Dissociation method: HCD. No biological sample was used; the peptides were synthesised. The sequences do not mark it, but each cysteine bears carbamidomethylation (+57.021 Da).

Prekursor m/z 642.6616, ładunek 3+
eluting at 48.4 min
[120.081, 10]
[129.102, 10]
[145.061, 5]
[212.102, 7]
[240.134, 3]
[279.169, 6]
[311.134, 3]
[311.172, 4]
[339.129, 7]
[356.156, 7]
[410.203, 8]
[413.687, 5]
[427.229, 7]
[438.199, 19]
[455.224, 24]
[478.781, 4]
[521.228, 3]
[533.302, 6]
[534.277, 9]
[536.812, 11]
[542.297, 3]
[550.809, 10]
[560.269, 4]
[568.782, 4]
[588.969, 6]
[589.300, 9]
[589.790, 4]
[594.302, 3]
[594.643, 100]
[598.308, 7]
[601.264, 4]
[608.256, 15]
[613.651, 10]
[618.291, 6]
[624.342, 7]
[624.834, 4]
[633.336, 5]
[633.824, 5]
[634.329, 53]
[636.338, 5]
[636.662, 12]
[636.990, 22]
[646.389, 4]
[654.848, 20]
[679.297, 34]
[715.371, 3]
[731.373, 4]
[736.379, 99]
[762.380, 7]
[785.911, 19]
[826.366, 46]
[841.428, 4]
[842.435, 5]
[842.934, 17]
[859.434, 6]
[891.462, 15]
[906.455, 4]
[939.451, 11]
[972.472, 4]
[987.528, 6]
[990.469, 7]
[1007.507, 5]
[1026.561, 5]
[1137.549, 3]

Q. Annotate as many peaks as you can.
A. y(14)+++ at 594.643 | y(11)++ at 736.379 | y(6) at 826.366 | y(5) at 679.297 | b(5) at 455.224 | precursor-NH3+++ at 636.990 | y(10)++ at 654.848 | y(12)++ at 785.911 | b(5)-NH3 at 438.199 | y(13)++ at 842.934 | y(4) at 608.256 | y(14)++ at 891.462 | precursor-H2O+++ at 636.662 | y(7) at 939.451 | b(10)++ at 550.809 | imm. F at 120.081 | y(15)+++ at 613.651 | y(8)++ at 534.277 | y(9)-H2O++ at 589.300 | y(9)++ at 598.308 | b(4)-NH3 at 339.129 | b(11)++ at 624.342 | b(4) at 356.156 | internal-PN at 212.102 | a(5) at 427.229 | b(9) at 987.528 | b(8) at 859.434 | b(6) at 618.291 | y(6)++ at 413.687 | b(2) at 145.061 | y(9)-NH3++ at 589.790 | internal-PNV at 311.172 | b(7) at 731.373 | b(6)-NH3 at 601.264 | b(8)-H2O at 841.428 | b(10)-NH3++ at 542.297 | y(3) at 521.228

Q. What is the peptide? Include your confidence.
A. SGPNVYIQKIFASCWR (0.99)